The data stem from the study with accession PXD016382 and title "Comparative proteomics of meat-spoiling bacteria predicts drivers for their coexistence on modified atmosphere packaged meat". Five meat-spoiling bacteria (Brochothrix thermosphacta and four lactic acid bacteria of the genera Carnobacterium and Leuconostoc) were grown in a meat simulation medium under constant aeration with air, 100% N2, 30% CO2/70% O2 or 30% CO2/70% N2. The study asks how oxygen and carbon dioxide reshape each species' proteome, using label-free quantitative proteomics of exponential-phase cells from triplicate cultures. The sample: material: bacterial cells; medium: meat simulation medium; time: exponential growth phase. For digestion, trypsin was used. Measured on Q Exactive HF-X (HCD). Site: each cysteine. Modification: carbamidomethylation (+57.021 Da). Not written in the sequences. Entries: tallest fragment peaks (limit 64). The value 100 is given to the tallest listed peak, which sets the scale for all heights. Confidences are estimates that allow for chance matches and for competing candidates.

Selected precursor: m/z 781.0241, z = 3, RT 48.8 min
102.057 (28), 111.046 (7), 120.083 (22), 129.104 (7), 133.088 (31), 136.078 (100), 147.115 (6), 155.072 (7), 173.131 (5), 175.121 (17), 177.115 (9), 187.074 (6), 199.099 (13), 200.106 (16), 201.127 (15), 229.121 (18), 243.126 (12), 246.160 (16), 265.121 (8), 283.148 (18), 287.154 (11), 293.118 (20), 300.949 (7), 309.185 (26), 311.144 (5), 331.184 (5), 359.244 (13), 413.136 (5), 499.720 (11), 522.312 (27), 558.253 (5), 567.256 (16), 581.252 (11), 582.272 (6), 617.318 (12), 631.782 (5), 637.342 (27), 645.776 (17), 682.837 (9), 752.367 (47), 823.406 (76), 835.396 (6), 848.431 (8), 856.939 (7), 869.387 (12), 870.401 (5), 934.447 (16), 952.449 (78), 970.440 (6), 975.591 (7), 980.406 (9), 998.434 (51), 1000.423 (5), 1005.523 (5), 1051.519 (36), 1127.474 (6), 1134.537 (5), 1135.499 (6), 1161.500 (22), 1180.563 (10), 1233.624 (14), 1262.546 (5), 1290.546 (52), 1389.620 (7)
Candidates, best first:
1) YFDRTGEEYEVEADDYLAR (0.99)
Molecular formula: C103H145N25O38 | Calculated mass: 2340.0182 Da | Precursor mass error: +13.8 ppm | Bond coverage: 14 of 18 | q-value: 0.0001 | Precursor neutral mass: 2340.050 Da
Peak labels: 102.057 E immonium, 120.083 F immonium, 136.078 Y immonium, 175.121 y1, 187.074 int(GE), 201.127 int(EV-CO), 229.121 int(EV), 246.160 y2, 265.121 int(EY-CO), 283.148 a2, 293.118 int(EY), 311.144 b2, 359.244 y3, 499.720 b8++, 522.312 y4, 581.252 b9++, 582.272 b4, 637.342 y5, 645.776 b10++, 752.367 y6, 823.406 y7, 869.387 b7, 934.447 y8-H2O, 952.449 y8, 970.440 a8, 998.434 b8, 1051.519 y9, 1161.500 b9, 1180.563 y10, 1262.546 a10, 1290.546 b10, 1389.620 b11